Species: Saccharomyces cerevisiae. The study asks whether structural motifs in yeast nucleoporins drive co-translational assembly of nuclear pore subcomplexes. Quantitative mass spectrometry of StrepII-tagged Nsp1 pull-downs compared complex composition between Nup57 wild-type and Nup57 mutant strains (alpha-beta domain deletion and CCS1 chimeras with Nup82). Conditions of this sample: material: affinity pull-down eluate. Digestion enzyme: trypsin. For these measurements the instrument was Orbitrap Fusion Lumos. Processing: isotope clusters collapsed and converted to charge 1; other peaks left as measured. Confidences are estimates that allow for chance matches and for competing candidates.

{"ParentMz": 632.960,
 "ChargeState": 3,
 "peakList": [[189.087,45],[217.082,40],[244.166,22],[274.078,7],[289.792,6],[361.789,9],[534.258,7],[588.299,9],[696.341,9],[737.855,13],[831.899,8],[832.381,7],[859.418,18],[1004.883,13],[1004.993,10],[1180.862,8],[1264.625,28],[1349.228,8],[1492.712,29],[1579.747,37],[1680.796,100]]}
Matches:
1) SETSTTDTSKDDLSANPK: probable, 90%
Theoretical neutral mass: 1895.8596 Da; Explained intensity: 78%; Backbone bonds with an ion: 7 of 17; Protein: Sphingoid long chain base kinase 5 (LCB5, Q06147); Location: 104-121; Observed mass: 1895.858 Da; Residues whose order the peaks leave open: S1-E2, T6-D7, T8-K10, D11-N16, P17-K18
Marked peaks: 189.087: a2, 217.082: b2, 244.166: y2, 588.299: y11++, 696.341: y13++, 737.855: y14-H2O++, 831.899: y16-H2O++, 832.381: y16-NH3++, 859.418: y8, 1492.712: y14, 1579.747: y15, 1680.796: y16